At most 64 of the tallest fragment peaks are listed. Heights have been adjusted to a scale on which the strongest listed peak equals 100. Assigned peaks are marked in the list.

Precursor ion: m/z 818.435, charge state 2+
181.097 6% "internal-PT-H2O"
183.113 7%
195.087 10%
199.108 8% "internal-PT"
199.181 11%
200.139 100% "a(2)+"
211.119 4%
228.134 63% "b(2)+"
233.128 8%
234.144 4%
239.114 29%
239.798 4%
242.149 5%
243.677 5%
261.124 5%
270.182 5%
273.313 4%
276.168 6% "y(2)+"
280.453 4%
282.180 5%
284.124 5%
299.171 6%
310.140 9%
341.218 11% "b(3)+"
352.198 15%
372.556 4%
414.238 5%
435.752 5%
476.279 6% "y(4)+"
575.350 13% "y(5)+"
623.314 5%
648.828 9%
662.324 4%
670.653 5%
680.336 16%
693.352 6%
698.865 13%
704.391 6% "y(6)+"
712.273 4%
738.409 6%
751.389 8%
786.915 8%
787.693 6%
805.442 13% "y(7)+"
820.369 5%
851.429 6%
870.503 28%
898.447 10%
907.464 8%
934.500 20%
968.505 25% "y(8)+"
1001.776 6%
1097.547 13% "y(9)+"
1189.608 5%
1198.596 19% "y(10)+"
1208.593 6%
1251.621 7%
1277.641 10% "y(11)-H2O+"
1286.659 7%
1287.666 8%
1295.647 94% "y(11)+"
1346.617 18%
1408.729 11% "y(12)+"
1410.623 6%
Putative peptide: NILPTEYTEVTVTR
Match probability: 99%
Chemical formula: C72H118N18O25 | Explained intensity: 51% | Bond coverage: 10 of 13 | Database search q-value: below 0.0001 | Protein's organism: Chlorobaculum tepidum | Measured neutral mass: 1634.855 Da | Stretches of unproven order: N1-I2, T11-V12, T13-R14

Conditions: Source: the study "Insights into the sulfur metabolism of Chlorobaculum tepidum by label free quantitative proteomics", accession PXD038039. The sample is from Chlorobaculum tepidum TLS. Experimental condition: material: whole cell lysate; time: 40 hours post incubation. Enzymatic digestion was performed using trypsin. Tandem mass spectra were obtained by HCD.